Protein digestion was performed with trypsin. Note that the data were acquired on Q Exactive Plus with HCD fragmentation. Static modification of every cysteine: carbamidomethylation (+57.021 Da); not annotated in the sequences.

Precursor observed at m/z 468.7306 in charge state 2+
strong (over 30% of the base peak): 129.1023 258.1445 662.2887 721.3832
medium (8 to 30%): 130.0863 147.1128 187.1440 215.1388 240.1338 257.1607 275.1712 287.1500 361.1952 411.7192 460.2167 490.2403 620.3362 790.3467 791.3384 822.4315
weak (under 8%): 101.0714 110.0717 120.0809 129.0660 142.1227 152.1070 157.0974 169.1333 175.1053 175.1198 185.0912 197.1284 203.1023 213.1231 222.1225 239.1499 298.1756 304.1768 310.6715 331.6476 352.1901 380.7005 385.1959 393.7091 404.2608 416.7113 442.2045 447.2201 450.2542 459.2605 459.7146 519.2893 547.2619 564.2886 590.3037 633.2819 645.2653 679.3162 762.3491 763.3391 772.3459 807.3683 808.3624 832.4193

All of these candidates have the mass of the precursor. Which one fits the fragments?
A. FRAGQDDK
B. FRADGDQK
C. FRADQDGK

B, sequence FRADGDQK.

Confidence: confident
Peak assignments:
662.2887: b6
258.1445: y2-NH3
129.1023: y1-H2O
257.1607: y2-H2O
147.1128: y1
275.1712: y2
490.2403: b4
130.0863: y1-NH3
790.3467: b7
460.2167: precursor-NH3++
287.1500: b2-NH3
120.0809: imm(F)
101.0714: imm(Q)
304.1768: b2
547.2619: b5
447.2201: y4
331.6476: b6++
762.3491: a7
633.2819: y6
645.2653: b6-NH3
Likely also present: LTTTDTKR (2+, m/z 468.26): y1 175.1198, b2 215.1388, y3 404.2608, y4 519.2893, y5 620.3362, y6 721.3832, y7 822.4315